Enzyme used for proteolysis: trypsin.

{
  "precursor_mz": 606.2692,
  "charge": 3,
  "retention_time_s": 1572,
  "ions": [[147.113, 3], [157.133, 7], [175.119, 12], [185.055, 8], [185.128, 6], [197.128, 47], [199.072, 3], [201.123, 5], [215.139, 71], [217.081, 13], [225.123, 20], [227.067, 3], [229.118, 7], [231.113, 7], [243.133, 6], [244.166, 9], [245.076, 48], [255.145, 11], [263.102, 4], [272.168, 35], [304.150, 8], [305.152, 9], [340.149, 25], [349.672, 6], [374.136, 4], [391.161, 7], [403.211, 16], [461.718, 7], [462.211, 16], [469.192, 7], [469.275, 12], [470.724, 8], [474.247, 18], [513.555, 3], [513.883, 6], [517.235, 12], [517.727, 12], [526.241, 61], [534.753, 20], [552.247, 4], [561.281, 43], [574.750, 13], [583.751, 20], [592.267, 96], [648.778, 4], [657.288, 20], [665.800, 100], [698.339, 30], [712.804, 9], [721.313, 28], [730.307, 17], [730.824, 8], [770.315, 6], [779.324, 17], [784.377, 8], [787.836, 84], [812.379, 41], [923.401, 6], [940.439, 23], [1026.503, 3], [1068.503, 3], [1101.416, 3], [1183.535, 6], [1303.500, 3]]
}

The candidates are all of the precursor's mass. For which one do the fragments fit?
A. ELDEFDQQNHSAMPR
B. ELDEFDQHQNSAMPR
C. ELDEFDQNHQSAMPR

A

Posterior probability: 99%
Fragment matches:
mz,ion
175.119,y1
215.139,a2
217.081,int(DE-28)
225.123,b2-18
227.067,int(DE-18)
229.118,y4-17^2
243.133,b2
245.076,int(DE)
255.145,y2-17
263.102,int(FD)
272.168,y2
340.149,b3-18
349.672,y6^2
391.161,int(FDQ)
403.211,y3
461.718,y8-18^2
462.211,y8-17^2
469.192,b4-18
470.724,y8^2
474.247,y4
526.241,y9-17^2
534.753,y9^2
561.281,y5
583.751,y10-17^2
592.267,y10^2
657.288,y11-17^2
665.800,y11^2
698.339,y6
721.313,y12-18^2
779.324,y13-17^2
787.836,y13^2
812.379,y7
940.439,y8
1068.503,y9
1183.535,y10